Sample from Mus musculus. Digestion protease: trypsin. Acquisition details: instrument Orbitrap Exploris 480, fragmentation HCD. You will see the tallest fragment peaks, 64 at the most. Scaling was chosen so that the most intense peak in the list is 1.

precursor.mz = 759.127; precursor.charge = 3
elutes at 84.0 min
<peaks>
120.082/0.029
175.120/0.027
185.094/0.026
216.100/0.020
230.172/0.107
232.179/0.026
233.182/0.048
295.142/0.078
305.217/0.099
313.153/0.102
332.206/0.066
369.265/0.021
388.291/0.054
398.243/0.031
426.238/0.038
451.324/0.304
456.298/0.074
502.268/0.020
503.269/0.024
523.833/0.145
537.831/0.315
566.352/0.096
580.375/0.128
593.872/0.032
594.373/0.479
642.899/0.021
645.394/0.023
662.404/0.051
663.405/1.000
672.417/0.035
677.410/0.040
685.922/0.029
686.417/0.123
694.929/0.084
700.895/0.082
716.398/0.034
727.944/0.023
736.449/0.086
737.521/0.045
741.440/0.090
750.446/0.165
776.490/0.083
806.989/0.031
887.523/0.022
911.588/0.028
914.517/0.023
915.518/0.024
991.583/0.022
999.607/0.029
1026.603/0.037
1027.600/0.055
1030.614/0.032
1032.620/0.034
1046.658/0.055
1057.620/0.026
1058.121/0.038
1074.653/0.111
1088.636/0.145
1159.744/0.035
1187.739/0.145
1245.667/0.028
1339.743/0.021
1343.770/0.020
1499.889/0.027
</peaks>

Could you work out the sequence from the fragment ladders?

With a charge of 3+, the precursor at m/z 759.127 amounts to 2274.359 Da as a neutral molecule.

y series, read from the C-terminus, beginning at water plus a proton (19.018):
y1 451.324: +432.306 = K(+304.21)
y2 566.352: +115.028 = D
y3 663.405: +97.053 = P
y4 776.490: +113.085 = L/I
y6 991.583: +215.093 = perhaps N + T, or Q + S (order unknown)
y7 1088.636: +97.053 = P
From the end of the y ladder to the whole peptide (MH+): 1186.73 = a gap of unknown composition

b series, read from the N-terminus, starting from a proton (1.007):
b1 737.521: +736.514 = K(+304.21) with the terminal +304.21
b3 911.588: +174.067 = maybe S + S
b4 1074.653: +163.065 = Y
b5 1187.739: +113.086 = L/I
b 1499.889: +312.150 = a gap of unknown composition

That gives [+304.2071]-K[+304.2071]<174.067>YLP<215.093>LPDK[+304.2071]; these steps do not settle the rest. I and L are not distinguished.

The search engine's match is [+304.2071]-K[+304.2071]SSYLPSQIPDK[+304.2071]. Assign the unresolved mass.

174.067 = SS (calculated 174.064)
215.093 = SQ (calculated 215.091)
Whole peptide: calculated 2274.341 Da, measured 2274.359.

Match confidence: secure, 99%
Labelled peaks:
PS internal 185.094
SQ internal 216.100
PSQ-H2O internal 295.142
whole tag 305.217
PSQ internal 313.153
y3++ 332.206
b1++ 369.265
LPSQ internal 426.238
y1 451.324
b3++ 456.298
b4++ 537.831
y2 566.352
b5++ 594.373
b6++ 642.899
y3-H2O 645.394
y3 663.405
b7-H2O++ 677.410
b7++ 686.417
b1 737.521
b8-H2O++ 741.440
b8++ 750.446
y4 776.490
b9++ 806.989
y5-NH3 887.523
b3 911.588
y6 991.583
a4 1046.658
b4-NH3 1057.620
b4 1074.653
y7 1088.636
a5 1159.744
b5 1187.739
b8 1499.889